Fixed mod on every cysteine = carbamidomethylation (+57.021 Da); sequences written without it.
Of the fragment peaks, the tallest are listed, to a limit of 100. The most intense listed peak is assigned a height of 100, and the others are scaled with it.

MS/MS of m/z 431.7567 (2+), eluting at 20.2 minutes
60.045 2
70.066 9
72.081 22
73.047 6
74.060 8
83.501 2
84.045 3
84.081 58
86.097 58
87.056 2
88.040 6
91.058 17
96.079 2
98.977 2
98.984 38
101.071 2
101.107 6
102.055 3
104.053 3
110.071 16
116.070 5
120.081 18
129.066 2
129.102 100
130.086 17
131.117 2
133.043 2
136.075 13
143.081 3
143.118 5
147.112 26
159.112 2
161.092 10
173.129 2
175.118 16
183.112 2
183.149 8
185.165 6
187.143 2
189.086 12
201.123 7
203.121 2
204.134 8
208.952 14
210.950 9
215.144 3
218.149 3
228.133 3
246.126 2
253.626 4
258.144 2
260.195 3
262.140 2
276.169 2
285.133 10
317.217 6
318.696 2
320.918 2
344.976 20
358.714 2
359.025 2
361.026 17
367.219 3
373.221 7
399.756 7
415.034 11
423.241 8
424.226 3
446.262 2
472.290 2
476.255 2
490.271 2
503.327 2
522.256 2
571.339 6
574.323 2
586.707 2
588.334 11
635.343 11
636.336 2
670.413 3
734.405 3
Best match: KVLDM[Oxidation]IK - 0.95
Matched intensity: 46%
Bond coverage: 5 of 6
Peak identities: y1 = 147.112, y2 = 260.195, y4 = 522.256, y5 = 635.343, y6 = 734.405, y1-H2O = 129.102, y1-NH3 = 130.086, y5-CH4SO = 571.339, y6-CH4SO = 670.413, a1 = 101.107, precursor-CH4SO++ = 399.756, precursor-NH3++ = 423.241, V immonium = 72.081, K-NH3 immonium = 84.081, L/I immonium = 86.097, D immonium = 88.040, M immonium = 104.053

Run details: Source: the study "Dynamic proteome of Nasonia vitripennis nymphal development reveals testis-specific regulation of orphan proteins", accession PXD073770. Sample origin: Nasonia vitripennis. Proteomic profiling of heads, legs and testes of Nasonia vitripennis males across four successive pupal stages (white, red-eyed white, bicolor, black nymph), with a focus on testis differentiation. Each tissue and stage was sampled as three independent pools of 64 wasps. Proteins were proteolysed with trypsin. Instrument of acquisition: Q Exactive HF.